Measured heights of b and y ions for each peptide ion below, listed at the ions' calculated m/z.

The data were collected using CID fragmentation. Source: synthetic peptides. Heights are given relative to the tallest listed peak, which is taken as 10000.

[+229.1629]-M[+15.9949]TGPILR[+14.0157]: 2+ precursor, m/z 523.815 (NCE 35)
189.13 = 10000 <y1>
285.19 = 1899 <y5 2+>
302.22 = 1700 <y2>
377.21 = 2700 <b1>
415.30 = 1000 <y3>
478.25 = 2600 <b2>
512.36 = 1000 <y4>
535.27 = 1899 <b3>
569.38 = 8999 <y5>
632.33 = 700 <b4>
670.42 = 7002 <y6>
745.41 = 6802 <b5>
858.50 = 9702 <b6>

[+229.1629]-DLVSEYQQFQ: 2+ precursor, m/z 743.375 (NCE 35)
294.14 = 4361 <y2>
345.20 = 513 <b1>
422.20 = 1796 <y3>
458.28 = 1026 <b2>
550.26 = 2564 <y4>
557.35 = 9493 <b3>
644.38 = 1796 <b4>
713.33 = 3848 <y5>
773.42 = 6925 <b5>
842.37 = 1026 <y6>
929.40 = 6925 <y7>
936.49 = 6669 <b6>
1028.47 = 513 <y8>
1064.55 = 6155 <b7>
1192.60 = 10000 <b8>
1339.67 = 6155 <b9>

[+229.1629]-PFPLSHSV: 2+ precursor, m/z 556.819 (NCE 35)
205.12 = 100 <y2>
342.18 = 300 <y3>
429.21 = 200 <y4>
454.76 = 2400 <b6 2+>
474.29 = 600 <b2>
498.28 = 10000 <b7 2+>
542.29 = 200 <y5>
639.35 = 400 <y6>
684.43 = 800 <b4>
771.46 = 1801 <b5>
786.41 = 1500 <y7>
908.52 = 300 <b6>

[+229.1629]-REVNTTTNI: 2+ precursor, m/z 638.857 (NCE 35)
246.14 = 200 <y2>
347.19 = 100 <y3>
364.72 = 200 <b4 2+>
386.27 = 300 <b1>
415.24 = 200 <b5 2+>
448.24 = 200 <y4>
465.76 = 400 <b6 2+>
515.31 = 400 <b2>
516.29 = 1200 <b7 2+>
549.29 = 100 <y5>
573.31 = 10000 <b8 2+>
614.38 = 300 <b3>
728.43 = 400 <b4>
829.47 = 200 <b5>
930.52 = 400 <b6>
1031.57 = 500 <b7>
1145.61 = 100 <b8>

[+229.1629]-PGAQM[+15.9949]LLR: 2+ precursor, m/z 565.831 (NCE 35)
175.12 = 4319 <y1>
288.20 = 1136 <y2>
384.24 = 2273 <b2>
401.29 = 1591 <y3>
402.72 = 454 <y7 2+>
455.28 = 2954 <b3>
548.32 = 3181 <y4>
583.34 = 3635 <b4>
676.38 = 1591 <y5>
730.38 = 5908 <b5>
747.42 = 2727 <y6>
804.44 = 2500 <y7>
843.46 = 7500 <b6>
956.54 = 10000 <b7>

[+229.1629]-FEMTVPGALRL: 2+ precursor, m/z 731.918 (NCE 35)
288.20 = 172 <y2>
377.24 = 2413 <b1>
401.29 = 172 <y3>
479.28 = 862 <y9 2+>
506.28 = 6035 <b2>
529.35 = 345 <y5>
626.40 = 7759 <y6>
637.32 = 2932 <b3>
666.37 = 5864 <b10 2+>
725.47 = 862 <y7>
738.37 = 4656 <b4>
826.51 = 3276 <y8>
837.44 = 10000 <b5>
957.55 = 5864 <y9>
991.51 = 690 <b7>
1062.55 = 1552 <b8>
1086.60 = 4312 <y10>
1175.63 = 1035 <b9>

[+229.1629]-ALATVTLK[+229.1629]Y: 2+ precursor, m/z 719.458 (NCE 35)
301.21 = 2200 <b1>
414.29 = 2600 <b2>
485.33 = 2500 <b3>
539.34 = 2300 <y2>
586.38 = 2000 <b4>
628.92 = 10000 <b8 2+>
652.42 = 1300 <y3>
685.44 = 1899 <b5>
753.47 = 3601 <y4>
786.49 = 1300 <b6>
852.54 = 1801 <y5>
899.58 = 600 <b7>
953.59 = 2900 <y6>
1024.62 = 2900 <y7>
1137.71 = 2000 <y8>

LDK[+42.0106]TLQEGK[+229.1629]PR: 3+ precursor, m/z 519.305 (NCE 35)
229.12 = 700 <b2>
272.17 = 1000 <y2>
315.22 = 200 <y3 2+>
343.73 = 1700 <y4 2+>
399.22 = 1899 <b3>
408.25 = 1899 <y5 2+>
435.73 = 2800 <b7 2+>
464.24 = 800 <b8 2+>
472.28 = 3799 <y6 2+>
500.27 = 600 <b4>
528.82 = 3501 <y7 2+>
579.35 = 7202 <y8 2+>
613.36 = 200 <b5>
629.43 = 1400 <y3>
642.87 = 400 <b9 2+>
664.40 = 10000 <y9 2+>
686.45 = 200 <y4>
691.40 = 200 <b10 2+>
721.91 = 6401 <y10 2+>
741.41 = 200 <b6>
870.46 = 100 <b7>